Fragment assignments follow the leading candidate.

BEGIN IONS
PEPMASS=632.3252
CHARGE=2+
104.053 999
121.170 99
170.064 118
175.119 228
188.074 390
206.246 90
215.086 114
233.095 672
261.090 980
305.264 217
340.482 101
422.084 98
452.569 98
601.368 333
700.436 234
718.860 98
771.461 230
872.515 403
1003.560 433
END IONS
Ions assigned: imm. M (104.053); b2 (261.090); a2 (233.095); y9 (1003.560); y8 (872.515); y5 (601.368); y6 (700.436); y1 (175.119)
Putative peptide: MEMTAVIEALR [99%]
Elemental formula: C53H94N14O17S2
Calculated mass: 1262.6363 Da
Mass error: -0.3 ppm
Bond coverage: 5 of 10
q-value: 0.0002
Organism: Cupriavidus necator
Measured neutral mass: 1262.636 Da
Residues whose order the peaks leave open: M1-E2, T4-A5, I7-L10

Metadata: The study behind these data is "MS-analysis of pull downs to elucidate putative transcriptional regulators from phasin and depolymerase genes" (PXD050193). Source organism: Cupriavidus necator H16. Conditions of this sample: strain: Re2058/pCB113 (derived from H16); material: promoter pull-down eluate from crude protein extract; medium: mineral salts medium with canola oil and urea; treatment: promoter DNA pull-down. Proteins were digested with trypsin. Spectra from Q Exactive HF. These are deconvoluted peaks, so an ion of higher charge, the precursor included, can appear at its 1+ m/z.